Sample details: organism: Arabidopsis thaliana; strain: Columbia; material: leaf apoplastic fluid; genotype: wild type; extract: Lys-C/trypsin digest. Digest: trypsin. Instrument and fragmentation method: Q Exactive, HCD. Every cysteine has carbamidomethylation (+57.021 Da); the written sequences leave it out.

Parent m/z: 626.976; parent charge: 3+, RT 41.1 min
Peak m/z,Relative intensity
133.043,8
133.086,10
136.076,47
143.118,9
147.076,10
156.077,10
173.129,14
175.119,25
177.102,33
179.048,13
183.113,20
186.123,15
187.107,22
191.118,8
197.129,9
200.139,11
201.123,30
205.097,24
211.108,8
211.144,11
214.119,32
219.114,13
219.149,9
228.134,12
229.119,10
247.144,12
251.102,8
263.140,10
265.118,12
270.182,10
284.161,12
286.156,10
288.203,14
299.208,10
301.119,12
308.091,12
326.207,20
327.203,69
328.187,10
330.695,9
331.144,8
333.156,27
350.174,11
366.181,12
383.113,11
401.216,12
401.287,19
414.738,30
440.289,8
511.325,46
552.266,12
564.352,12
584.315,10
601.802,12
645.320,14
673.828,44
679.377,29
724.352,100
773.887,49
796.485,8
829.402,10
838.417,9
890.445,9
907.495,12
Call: GFQVTGSVCDASLRPER
Reliability: 99%
Competing matches: none
Modifications: only the fixed ones | Elemental formula: C78H127N25O27S | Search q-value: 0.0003 | Precursor neutral mass: 1877.906 Da | Order not fixed by the main ion series: G1-F2, C9-D10, A11-R14, P15-E16
Annotated peaks: y1 = 175.119, y3 = 401.216, y7^2+ = 414.738, y9^2+ = 552.266, y10^2+ = 601.802, y11^2+ = 645.320, y12^2+ = 673.828, y13^2+ = 724.352, y14^2+ = 773.887, b2 = 205.097, b3 = 333.156, y15-NH3^2+ = 829.402, a2 = 177.102, immonium C(cam) = 133.043